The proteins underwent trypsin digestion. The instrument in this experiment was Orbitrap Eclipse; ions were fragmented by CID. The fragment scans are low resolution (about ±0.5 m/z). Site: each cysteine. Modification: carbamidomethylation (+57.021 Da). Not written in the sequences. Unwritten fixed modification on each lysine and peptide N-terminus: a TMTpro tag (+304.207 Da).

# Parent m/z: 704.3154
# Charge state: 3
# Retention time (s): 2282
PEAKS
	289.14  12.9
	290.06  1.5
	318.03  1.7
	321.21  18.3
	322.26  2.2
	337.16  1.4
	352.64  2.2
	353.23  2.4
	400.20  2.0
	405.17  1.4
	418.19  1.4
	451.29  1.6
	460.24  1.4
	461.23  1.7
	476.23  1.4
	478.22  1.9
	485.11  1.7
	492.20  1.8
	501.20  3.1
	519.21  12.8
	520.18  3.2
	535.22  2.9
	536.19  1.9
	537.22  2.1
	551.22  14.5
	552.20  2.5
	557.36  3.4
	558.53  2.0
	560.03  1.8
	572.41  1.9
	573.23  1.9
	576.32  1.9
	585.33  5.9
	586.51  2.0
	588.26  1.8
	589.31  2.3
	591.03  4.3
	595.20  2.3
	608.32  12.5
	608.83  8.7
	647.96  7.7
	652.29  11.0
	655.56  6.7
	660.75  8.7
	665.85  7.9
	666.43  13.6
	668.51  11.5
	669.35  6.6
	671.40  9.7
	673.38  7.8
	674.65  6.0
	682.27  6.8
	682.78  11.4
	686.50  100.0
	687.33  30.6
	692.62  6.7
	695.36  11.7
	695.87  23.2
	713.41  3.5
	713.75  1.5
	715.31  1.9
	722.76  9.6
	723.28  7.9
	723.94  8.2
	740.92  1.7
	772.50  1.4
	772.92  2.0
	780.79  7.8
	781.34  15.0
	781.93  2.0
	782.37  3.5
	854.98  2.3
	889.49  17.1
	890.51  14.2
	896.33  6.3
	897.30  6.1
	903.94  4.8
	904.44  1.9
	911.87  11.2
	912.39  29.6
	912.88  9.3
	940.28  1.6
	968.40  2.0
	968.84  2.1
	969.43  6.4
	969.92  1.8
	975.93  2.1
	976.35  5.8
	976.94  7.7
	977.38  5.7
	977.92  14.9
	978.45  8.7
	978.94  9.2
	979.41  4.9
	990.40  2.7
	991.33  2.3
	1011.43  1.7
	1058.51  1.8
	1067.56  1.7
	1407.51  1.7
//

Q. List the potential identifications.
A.
1) QRDNGPQDDDDFDGGR, probability 0.99

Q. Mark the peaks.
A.
- 289.14: y3
- 551.22: y5
- 666.43: y6
- 781.34: y7
- 896.33: y8
- 589.31: b2
- 608.32: b8^2
- 665.85: b9^2
- 723.28: b10^2
- 780.79: b11^2
- 912.39: b13^2
- 968.84: b15^2
- 695.36: y13-H2O^2
- 686.50: b3-H2O
- 552.20: y5 13C
- 687.33: b3-H2O 13C

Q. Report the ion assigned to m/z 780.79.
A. m/z 780.79: b11^2, the first 11 residues (QRDNGPQDDDD), charge 2+.